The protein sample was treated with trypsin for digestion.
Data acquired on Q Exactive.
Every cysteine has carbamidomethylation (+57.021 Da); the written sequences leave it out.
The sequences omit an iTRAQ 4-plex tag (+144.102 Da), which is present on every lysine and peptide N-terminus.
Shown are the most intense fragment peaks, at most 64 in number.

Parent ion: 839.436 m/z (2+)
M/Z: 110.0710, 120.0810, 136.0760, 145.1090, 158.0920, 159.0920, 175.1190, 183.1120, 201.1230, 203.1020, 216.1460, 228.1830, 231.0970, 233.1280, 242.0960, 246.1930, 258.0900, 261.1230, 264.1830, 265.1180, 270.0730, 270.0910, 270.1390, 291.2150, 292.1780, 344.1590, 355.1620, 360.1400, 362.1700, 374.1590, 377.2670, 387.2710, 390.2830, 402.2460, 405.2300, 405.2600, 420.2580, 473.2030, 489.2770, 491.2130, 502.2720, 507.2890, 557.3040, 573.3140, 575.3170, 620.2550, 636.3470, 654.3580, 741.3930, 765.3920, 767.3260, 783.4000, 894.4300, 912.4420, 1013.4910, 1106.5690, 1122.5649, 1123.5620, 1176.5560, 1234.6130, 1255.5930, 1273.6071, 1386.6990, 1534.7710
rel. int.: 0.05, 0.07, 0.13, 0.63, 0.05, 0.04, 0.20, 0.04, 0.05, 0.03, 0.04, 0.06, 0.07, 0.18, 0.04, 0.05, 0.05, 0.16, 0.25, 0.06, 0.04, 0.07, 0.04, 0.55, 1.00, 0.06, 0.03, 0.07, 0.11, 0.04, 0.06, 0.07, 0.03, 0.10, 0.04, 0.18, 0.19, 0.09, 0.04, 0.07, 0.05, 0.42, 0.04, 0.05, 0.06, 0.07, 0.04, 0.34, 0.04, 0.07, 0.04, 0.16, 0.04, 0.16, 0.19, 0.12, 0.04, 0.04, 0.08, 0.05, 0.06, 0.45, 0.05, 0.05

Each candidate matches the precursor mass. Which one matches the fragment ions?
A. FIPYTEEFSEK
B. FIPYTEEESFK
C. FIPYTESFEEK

A: FIPYTEEFSEK.

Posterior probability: 99%
Ions assigned: b1 (292.18) | cleaved tag (145.11) | y1 (291.22) | y9 (1273.61) | y3 (507.29) | y4 (654.36) | a1 (264.18) | y7 (1013.49) | y2 (420.26) | internal-PY-CO (233.13) | b2 (405.26) | y5 (783.40) | internal-PY (261.12) | y6 (912.44) | immonium Y (136.08) | internal-PYT (362.17) | y2-H2O (402.25) | y8 (1176.56) | internal-PYTEE (620.26) | internal-PYTE (491.21) | internal-TEE (360.14) | y5-H2O (765.39) | immonium F (120.08) | internal-TE (231.10) | a2 (377.27) | internal-YT (265.12) | internal-PYT-H2O (344.16) | y9-H2O (1255.59) | y10 (1386.70) | internal-PYTEEF (767.33) | y4-H2O (636.35) | y6-H2O (894.43) | y3-H2O (489.28) | internal-TE-CO (203.10)